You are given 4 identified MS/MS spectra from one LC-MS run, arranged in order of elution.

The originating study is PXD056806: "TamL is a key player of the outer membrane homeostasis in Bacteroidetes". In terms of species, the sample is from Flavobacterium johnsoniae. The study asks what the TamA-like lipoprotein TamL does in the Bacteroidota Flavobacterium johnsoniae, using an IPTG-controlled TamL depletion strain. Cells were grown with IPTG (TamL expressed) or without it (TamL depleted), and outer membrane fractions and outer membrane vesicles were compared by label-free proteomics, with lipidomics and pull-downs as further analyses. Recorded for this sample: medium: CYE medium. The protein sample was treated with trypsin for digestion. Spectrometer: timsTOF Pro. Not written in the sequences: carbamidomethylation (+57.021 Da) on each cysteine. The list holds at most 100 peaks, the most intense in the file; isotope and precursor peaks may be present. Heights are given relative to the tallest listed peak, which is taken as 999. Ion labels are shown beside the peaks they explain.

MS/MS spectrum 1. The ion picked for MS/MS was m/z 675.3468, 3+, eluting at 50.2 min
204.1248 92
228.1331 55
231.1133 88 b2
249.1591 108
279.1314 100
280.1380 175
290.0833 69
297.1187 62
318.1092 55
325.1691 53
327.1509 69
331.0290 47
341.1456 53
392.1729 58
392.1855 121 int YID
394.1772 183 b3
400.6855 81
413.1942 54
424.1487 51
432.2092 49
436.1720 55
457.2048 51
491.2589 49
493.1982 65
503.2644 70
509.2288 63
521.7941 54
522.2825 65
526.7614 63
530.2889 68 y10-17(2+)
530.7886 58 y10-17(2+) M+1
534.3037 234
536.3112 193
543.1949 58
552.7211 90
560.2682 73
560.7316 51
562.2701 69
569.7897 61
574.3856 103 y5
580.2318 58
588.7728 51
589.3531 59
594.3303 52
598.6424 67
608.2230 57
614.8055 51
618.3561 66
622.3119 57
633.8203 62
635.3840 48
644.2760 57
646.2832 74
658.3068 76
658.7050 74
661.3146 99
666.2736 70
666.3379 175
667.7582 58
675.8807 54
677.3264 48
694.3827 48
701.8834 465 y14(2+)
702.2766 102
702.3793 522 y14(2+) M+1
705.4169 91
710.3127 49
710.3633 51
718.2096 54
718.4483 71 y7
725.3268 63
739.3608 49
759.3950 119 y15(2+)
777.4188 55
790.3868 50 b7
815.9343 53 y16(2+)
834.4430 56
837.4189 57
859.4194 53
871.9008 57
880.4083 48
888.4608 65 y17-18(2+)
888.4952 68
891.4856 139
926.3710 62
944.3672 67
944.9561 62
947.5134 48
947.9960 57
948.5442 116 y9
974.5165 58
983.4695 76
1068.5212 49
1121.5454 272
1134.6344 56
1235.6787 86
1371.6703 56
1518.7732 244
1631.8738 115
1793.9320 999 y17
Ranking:
  MVYIDPATGQETGSSVIKK 90%
Explained intensity: 33% | Residues the ladder does not order: M1-V2, P6-A7, T8-Q10, E11-T12, G13-S14, S15-K19

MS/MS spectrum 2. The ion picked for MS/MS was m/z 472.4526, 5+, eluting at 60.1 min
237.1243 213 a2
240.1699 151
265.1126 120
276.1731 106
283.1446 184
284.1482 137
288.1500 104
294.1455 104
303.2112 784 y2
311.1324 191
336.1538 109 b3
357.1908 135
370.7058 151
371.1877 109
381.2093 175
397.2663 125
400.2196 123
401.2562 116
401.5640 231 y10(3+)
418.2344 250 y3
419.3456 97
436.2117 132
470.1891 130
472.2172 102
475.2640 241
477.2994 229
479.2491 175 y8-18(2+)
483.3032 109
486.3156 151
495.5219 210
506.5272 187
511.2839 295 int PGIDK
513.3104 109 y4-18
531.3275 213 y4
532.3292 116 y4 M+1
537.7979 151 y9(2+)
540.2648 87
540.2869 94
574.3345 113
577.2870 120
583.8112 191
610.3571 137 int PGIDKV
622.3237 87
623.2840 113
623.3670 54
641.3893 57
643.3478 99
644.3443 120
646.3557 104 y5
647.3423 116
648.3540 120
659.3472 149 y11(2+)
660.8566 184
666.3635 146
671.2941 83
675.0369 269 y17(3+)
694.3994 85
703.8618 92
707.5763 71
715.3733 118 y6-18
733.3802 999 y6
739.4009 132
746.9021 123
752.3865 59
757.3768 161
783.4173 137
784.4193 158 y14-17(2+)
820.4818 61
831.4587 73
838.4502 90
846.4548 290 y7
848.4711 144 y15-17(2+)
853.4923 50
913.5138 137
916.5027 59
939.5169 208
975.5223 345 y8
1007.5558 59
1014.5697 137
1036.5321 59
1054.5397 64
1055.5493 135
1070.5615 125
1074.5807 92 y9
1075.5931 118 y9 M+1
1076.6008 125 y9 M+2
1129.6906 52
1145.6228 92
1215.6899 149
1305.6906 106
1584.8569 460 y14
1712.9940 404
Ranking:
  TYAYFKPGIDKVEISDLDKR 99%
Explained intensity: 43% | Protein's organism: Flavobacterium johnsoniae | Residues the ladder does not order: T1-A3, Y4-K6, P7-I9, K19-R20

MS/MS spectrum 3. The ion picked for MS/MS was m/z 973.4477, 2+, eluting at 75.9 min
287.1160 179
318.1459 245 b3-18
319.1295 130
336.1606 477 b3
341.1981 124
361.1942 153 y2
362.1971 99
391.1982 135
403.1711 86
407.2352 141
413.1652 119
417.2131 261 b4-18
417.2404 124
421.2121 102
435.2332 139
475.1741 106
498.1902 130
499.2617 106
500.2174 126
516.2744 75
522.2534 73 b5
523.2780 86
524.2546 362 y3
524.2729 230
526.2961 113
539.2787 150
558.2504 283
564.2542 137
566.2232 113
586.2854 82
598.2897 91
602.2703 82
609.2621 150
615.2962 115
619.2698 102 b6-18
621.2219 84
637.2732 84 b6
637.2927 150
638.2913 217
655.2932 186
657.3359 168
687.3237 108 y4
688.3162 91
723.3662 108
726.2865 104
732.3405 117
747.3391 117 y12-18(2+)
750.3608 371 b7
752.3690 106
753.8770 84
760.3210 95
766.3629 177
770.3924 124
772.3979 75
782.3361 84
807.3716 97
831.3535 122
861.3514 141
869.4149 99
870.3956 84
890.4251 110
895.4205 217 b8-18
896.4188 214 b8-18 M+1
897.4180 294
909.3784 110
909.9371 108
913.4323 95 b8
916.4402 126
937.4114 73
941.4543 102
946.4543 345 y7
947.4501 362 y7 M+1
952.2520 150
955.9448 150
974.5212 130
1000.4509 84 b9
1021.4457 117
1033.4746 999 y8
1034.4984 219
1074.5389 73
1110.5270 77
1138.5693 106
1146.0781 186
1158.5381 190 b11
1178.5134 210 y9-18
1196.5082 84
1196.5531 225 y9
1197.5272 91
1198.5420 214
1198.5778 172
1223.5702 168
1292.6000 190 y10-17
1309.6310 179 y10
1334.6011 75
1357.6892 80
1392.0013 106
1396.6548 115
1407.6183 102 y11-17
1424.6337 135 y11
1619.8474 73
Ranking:
  SFTVSDLYSGTTYYWR 99%
Explained intensity: 39% | Protein's organism: Flavobacterium johnsoniae | Residues the ladder does not order: S1-T3, V4-S5, G10-T11, W15-R16

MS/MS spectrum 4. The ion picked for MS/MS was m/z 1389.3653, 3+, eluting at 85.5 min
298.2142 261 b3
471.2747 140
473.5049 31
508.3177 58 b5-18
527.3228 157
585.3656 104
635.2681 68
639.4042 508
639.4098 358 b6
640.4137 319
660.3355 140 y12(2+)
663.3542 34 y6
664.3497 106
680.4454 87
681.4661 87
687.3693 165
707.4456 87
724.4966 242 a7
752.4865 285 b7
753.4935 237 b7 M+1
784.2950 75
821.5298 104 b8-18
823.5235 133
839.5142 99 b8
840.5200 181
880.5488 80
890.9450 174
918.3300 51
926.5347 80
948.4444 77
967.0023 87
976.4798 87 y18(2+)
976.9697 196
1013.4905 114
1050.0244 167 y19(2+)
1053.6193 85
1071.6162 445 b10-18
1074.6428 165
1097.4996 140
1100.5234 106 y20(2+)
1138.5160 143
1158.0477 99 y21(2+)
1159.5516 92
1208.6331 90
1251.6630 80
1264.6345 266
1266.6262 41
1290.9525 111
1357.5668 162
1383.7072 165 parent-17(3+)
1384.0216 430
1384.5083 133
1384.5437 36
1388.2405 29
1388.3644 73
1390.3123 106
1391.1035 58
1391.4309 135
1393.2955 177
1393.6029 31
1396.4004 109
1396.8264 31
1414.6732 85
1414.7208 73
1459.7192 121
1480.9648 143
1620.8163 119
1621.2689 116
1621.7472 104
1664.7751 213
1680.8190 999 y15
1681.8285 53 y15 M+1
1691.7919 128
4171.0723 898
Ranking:
  IAIIDILSSYCYNILVDTFGDVPYTEALDIDGHPQPK 90%
Explained intensity: 33% | Protein's organism: Flavobacterium johnsoniae | Residues the ladder does not order: I1-I3, I4-I6, S9-V16, G20-V22, P23-T25, E26-D31, G32-K37